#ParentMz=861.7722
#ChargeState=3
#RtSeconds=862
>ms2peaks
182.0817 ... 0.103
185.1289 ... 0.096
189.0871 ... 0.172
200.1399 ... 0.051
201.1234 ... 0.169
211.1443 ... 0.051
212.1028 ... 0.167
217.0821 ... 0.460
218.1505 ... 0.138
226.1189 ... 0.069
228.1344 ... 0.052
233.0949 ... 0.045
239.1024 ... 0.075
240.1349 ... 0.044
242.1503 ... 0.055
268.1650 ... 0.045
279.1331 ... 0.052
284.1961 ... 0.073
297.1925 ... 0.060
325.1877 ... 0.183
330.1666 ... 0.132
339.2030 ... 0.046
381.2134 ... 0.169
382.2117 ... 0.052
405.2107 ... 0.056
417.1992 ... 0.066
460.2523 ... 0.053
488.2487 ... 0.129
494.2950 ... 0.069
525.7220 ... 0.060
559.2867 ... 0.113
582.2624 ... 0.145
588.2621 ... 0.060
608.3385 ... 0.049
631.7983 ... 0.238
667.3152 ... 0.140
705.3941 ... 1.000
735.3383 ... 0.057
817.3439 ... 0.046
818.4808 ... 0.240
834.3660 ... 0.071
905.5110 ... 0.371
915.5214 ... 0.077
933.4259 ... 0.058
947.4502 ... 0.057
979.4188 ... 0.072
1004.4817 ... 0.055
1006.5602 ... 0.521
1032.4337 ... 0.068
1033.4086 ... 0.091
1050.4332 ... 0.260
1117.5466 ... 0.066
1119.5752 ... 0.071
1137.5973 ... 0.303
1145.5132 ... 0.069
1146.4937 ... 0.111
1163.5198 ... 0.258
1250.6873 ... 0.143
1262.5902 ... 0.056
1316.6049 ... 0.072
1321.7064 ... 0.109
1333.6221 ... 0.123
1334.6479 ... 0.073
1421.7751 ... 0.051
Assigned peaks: -
Proposed sequence: unknown
Precursor neutral mass: 2582.295 Da

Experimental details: enzyme=trypsin. Measurements were performed with Q Exactive HF as the instrument.